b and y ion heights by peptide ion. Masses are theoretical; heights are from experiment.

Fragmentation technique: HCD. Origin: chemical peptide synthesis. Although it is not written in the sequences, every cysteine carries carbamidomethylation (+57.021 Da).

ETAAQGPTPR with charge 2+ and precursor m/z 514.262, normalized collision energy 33
pk 175.119 4 <y1>,
pk 231.098 6 <b2>,
pk 272.172 15 <y2>,
pk 302.135 8 <b3>,
pk 373.172 2 <b4>,
pk 373.219 2 <y3>,
pk 470.272 21 <y4>,
pk 527.294 100 <y5>,
pk 655.352 45 <y6>,
pk 726.389 31 <y7>,
pk 797.426 36 <y8>,
pk 898.474 3 <y9>

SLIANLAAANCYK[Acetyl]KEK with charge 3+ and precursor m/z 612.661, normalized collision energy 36
pk 147.113 23 <y1>,
pk 201.123 100 <b2>,
pk 276.155 11 <y2>,
pk 314.207 14 <b3>,
pk 404.250 30 <y3>,
pk 506.250 10 <y7^2+>,
pk 541.769 24 <y8^2+>,
pk 574.356 30 <y4>,
pk 577.287 30 <y9^2+>,
pk 612.372 13 <b6>,
pk 612.806 40 <y10^2+>,
pk 669.348 16 <y11^2+>,
pk 726.369 14 <y12^2+>,
pk 737.419 54 <y5>,
pk 761.888 22 <y13^2+>,
pk 818.430 4 <y14^2+>,
pk 897.450 27 <y6>,
pk 1011.493 43 <y7>,
pk 1082.530 64 <y8>,
pk 1153.567 85 <y9>,
pk 1224.604 63 <y10>,
pk 1337.688 6 <y11>

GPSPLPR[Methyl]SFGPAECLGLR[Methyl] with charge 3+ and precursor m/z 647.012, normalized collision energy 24
pk 155.081 12 <b2>,
pk 242.114 21 <b3>,
pk 359.240 6 <y3>,
pk 452.250 4 <b5>,
pk 465.247 11 <y8^2+>,
pk 472.324 4 <y4>,
pk 477.264 3 <b9^2+>,
pk 493.758 4 <y9^2+>,
pk 505.775 2 <b10^2+>,
pk 554.301 2 <b11^2+>,
pk 589.819 5 <b12^2+>,
pk 632.355 8 <y5>,
pk 654.341 4 <b13^2+>,
pk 734.356 2 <b14^2+>,
pk 744.393 43 <y13^2+>,
pk 761.397 7 <y6>,
pk 790.898 4 <b15^2+>,
pk 800.935 8 <y14^2+>,
pk 832.435 4 <y7>,
pk 849.461 100 <y15^2+>,
pk 892.977 52 <y16^2+>,
pk 929.487 2 <y8>,
pk 953.520 2 <b9>,
pk 986.509 2 <y9>,
pk 1010.542 3 <b10>

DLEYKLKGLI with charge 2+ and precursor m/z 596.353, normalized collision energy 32
pk 132.102 23 <y1>,
pk 229.118 100 <b2>,
pk 245.186 12 <y2>,
pk 302.207 4 <y3>,
pk 336.244 1 <y6^2+>,
pk 358.161 58 <b3>,
pk 417.776 15 <y7^2+>,
pk 430.302 29 <y4>,
pk 474.263 5 <b8^2+>,
pk 482.297 23 <y8^2+>,
pk 521.224 9 <b4>,
pk 530.805 13 <b9^2+>,
pk 538.839 29 <y9^2+>,
pk 543.386 30 <y5>,
pk 649.319 4 <b5>,
pk 671.481 38 <y6>,
pk 762.403 15 <b6>,
pk 834.545 57 <y7>,
pk 890.498 6 <b7>,
pk 947.520 13 <b8>,
pk 963.587 37 <y8>,
pk 1060.604 7 <b9>

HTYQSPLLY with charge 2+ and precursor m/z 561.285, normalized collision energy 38
pk 182.081 90 <y1>,
pk 239.114 48 <b2>,
pk 265.622 9 <b4^2+>,
pk 295.165 23 <y2>,
pk 309.138 10 <b5^2+>,
pk 357.664 2 <b6^2+>,
pk 402.177 19 <b3>,
pk 530.236 35 <b4>,
pk 617.268 100 <b5>,
pk 714.321 14 <b6>,
pk 827.405 63 <b7>,
pk 940.489 5 <b8>

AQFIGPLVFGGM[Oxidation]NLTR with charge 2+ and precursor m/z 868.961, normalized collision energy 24
pk 175.119 3 <y1>,
pk 200.103 44 <b2>,
pk 276.167 5 <y2>,
pk 347.171 87 <b3>,
pk 389.251 1 <y3>,
pk 460.255 21 <b4>,
pk 503.294 3 <y4>,
pk 517.277 19 <b5>,
pk 610.826 20 <y11^2+>,
pk 639.337 25 <y12^2+>,
pk 650.329 1 <y5>,
pk 695.879 20 <y13^2+>,
pk 707.350 7 <y6>,
pk 727.414 6 <b7>,
pk 764.372 34 <y7>,
pk 769.413 33 <y14^2+>,
pk 826.482 19 <b8>,
pk 833.443 2 <y15^2+>,
pk 911.440 73 <y8>,
pk 973.551 7 <b9>,
pk 1010.509 20 <y9>,
pk 1030.572 2 <b10>,
pk 1123.593 3 <y10>,
pk 1220.646 64 <y11>,
pk 1277.667 100 <y12>,
pk 1390.751 17 <y13>,
pk 1461.756 2 <b14>,
pk 1537.820 10 <y14>

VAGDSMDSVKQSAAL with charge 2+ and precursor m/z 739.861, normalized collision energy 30
pk 132.102 39 <y1>,
pk 171.113 100 <b2>,
pk 203.139 86 <y2>,
pk 228.134 25 <b3>,
pk 274.176 6 <y3>,
pk 343.161 48 <b4>,
pk 361.208 5 <y4>,
pk 430.193 20 <b5>,
pk 489.267 11 <y5>,
pk 559.761 5 <b11^2+>,
pk 561.234 9 <b6>,
pk 603.277 6 <b12^2+>,
pk 617.362 77 <y6>,
pk 638.796 11 <b13^2+>,
pk 676.261 20 <b7>,
pk 690.327 5 <y14^2+>,
pk 716.430 12 <y7>,
pk 763.293 19 <b8>,
pk 803.462 31 <y8>,
pk 862.361 19 <b9>,
pk 918.489 60 <y9>,
pk 990.456 6 <b10>,
pk 1049.530 29 <y10>,
pk 1118.515 10 <b11>,
pk 1136.562 32 <y11>,
pk 1205.547 11 <b12>,
pk 1251.589 10 <y12>,
pk 1276.584 14 <b13>,
pk 1308.610 41 <y13>,
pk 1347.621 6 <b14>,
pk 1379.647 11 <y14>

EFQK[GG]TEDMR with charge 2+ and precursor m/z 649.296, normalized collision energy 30
pk 175.119 14 <y1>,
pk 277.118 6 <b2>,
pk 306.159 100 <y2>,
pk 405.177 3 <b3>,
pk 421.186 14 <y3>,
pk 447.211 7 <y6^2+>,
pk 511.240 9 <y7^2+>,
pk 550.229 27 <y4>,
pk 584.774 11 <y8^2+>,
pk 651.277 98 <y5>,
pk 893.415 68 <y6>,
pk 1021.473 28 <y7>

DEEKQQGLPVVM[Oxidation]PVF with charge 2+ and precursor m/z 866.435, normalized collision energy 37
pk 166.086 39 <y1>,
pk 245.077 17 <b2>,
pk 265.155 31 <y2>,
pk 362.207 100 <y3>,
pk 374.119 17 <b3>,
pk 408.180 5 <b7^2+>,
pk 464.722 5 <b8^2+>,
pk 502.214 10 <b4>,
pk 509.243 17 <y4>,
pk 513.249 12 <b9^2+>,
pk 562.783 4 <b10^2+>,
pk 630.273 22 <b5>,
pk 758.332 13 <b6>,
pk 804.432 11 <y7>,
pk 815.353 14 <b7>,
pk 928.437 38 <b8>,
pk 1025.490 2 <b9>,
pk 1124.558 15 <b10>,
pk 1223.627 4 <b11>

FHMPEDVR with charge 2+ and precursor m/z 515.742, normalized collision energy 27
pk 175.119 4 <y1>,
pk 274.187 74 <y2>,
pk 285.135 100 <b2>,
pk 389.214 3 <y3>,
pk 416.175 66 <b3>,
pk 442.208 27 <y7^2+>,
pk 615.310 91 <y5>,
pk 746.350 91 <y6>,
pk 757.297 20 <b6>,
pk 883.409 2 <y7>

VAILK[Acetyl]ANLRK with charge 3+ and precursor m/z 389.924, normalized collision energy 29
pk 147.113 7 <y1>,
pk 171.113 25 <b2>,
pk 284.197 17 <b3>,
pk 303.214 5 <y2>,
pk 386.245 54 <y6^2+>,
pk 397.281 10 <b4>,
pk 416.298 4 <y3>,
pk 442.787 100 <y7^2+>,
pk 499.329 40 <y8^2+>,
pk 530.341 23 <y4>,
pk 534.848 44 <y9^2+>,
pk 601.378 92 <y5>,
pk 771.484 88 <y6>,
pk 884.568 55 <y7>